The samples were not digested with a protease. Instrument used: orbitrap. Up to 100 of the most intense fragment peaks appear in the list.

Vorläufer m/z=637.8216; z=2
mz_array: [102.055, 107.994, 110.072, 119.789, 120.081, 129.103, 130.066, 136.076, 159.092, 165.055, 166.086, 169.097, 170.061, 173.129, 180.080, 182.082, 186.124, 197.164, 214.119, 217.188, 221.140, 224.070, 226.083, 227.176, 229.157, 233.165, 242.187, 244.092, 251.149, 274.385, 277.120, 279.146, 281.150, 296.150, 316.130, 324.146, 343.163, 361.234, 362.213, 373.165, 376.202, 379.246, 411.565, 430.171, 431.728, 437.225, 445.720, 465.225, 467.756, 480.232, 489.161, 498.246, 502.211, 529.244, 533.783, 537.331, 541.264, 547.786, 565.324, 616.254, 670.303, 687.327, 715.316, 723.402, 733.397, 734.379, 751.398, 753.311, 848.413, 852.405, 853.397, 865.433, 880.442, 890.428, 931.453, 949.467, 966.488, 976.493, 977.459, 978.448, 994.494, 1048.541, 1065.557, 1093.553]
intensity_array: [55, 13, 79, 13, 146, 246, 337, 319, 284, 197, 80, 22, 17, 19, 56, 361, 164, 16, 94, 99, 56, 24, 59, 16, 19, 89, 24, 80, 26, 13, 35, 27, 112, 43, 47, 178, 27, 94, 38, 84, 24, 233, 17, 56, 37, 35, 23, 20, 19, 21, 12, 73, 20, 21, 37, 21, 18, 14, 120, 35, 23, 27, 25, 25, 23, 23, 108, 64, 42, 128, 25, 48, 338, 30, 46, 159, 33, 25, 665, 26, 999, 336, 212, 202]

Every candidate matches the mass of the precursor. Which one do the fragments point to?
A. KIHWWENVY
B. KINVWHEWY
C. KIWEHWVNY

A (KIHWWENVY). Matched fragment ions of the b and y series: 10 for A, 3 for B and 4 for C.

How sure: firm
Annotated peaks:
* 182.082 = y1
* 281.150 = y2
* 242.187 = b2
* 379.246 = b3
* 565.324 = b4
* 751.398 = b5
* 376.202 = b5(2+)
* 880.442 = b6
* 994.494 = b7
* 1093.553 = b8
* 361.234 = b3-H2O
* 362.213 = b3-NH3
* 733.397 = b5-H2O
* 734.379 = b5-NH3
* 431.728 = b6-H2O(2+)
* 976.493 = b7-H2O
* 977.459 = b7-NH3
* 537.331 = a4
* 966.488 = a7
* 1065.557 = a8
* 186.124 = internal NV-CO
* 214.119 = internal NV
* 226.083 = internal EN-H2O
* 244.092 = internal EN
* 251.149 = internal IH
* 296.150 = internal HW-CO
* 316.130 = internal WE
* 324.146 = internal HW
* 343.163 = internal ENV
* 373.165 = internal WW
* 430.171 = internal WEN
* 502.211 = internal WWE
* 529.244 = internal WENV
* 616.254 = internal WWEN
* 102.055 = imm E
* 110.072 = imm H
* 136.076 = imm Y
* 159.092 = imm W